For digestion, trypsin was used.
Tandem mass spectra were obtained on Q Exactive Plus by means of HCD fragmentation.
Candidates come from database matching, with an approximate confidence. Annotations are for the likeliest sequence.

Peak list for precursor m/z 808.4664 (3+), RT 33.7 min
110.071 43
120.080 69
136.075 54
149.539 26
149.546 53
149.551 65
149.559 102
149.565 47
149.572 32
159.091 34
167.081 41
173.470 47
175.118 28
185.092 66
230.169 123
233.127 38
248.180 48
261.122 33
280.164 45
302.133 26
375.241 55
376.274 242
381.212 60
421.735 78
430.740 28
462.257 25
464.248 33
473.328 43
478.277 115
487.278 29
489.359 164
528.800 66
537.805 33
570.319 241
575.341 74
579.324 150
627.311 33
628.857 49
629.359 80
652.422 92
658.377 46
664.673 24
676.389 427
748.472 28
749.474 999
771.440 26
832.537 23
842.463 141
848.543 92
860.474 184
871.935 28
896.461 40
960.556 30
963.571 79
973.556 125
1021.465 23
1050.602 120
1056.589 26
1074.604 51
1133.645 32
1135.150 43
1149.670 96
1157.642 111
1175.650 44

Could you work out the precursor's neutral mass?
2422.377 Da [(m/z − 1.00728) × 3].

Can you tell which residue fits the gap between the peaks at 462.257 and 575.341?
The gap is 113.084, which matches leucine or isoleucine (L/I), residue mass 113.084.

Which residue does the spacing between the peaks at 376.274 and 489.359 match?
A residue mass of 113.084, that of leucine or isoleucine (L/I), matches the observed gap of 113.085.

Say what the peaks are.
y1 376.27
y2 489.36
y3 652.42
y4 749.47
y4(2+) 375.24
y5 848.54
y6 963.57
y7 1050.60
y8 1149.67
b2 462.26
b3 575.34
b4 676.39
b6 860.47
b7 973.56
b8 1074.60
b9 1175.65
b4-H2O 658.38
b6-H2O 842.46
b8-H2O 1056.59
b9-H2O 1157.64
PS-H2O internal 167.08
PS internal 185.09
PY-CO internal 233.13
PY internal 261.12
VSD internal 302.13
Y immonium 136.08
cleaved tag 230.17

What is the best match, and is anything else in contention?
[TMT6plex]-MTITPSLTTVVSDVPYLK[TMT6plex]
ID confidence: very strong, 99%

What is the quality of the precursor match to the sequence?
The mass error is -1.0 ppm, as the calculated m/z is 808.4672.